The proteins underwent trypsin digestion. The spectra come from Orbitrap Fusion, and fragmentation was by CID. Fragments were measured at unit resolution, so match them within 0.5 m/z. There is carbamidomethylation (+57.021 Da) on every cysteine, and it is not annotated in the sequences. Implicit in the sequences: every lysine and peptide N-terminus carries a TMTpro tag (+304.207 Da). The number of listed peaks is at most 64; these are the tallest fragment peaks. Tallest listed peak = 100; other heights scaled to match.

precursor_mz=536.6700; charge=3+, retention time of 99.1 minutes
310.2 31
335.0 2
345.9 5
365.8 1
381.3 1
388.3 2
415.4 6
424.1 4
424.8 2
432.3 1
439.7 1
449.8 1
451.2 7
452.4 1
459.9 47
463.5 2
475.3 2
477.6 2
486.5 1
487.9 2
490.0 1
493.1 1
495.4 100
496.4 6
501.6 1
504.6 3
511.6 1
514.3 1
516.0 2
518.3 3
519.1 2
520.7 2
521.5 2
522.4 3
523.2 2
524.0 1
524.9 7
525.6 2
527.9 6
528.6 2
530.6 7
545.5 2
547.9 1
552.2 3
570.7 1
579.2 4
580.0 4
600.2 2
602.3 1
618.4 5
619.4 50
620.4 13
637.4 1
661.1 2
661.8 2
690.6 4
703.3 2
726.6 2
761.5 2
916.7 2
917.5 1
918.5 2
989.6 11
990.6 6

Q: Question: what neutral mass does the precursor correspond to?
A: The calculation (m/z − 1.00728) × 3 returns 1606.988 Da.

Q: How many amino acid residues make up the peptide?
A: Number of residues: 11.

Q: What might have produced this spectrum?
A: TALASVAAPAK - 99%

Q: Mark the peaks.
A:
310.2	y3^2
345.9	y4^2
415.4	b6-H2O^2
459.9	b7^2
495.4	b8^2
522.4	y2
619.4	y3
620.4	y3 M+1
690.6	y4
918.5	b7
989.6	b8
990.6	b8 M+1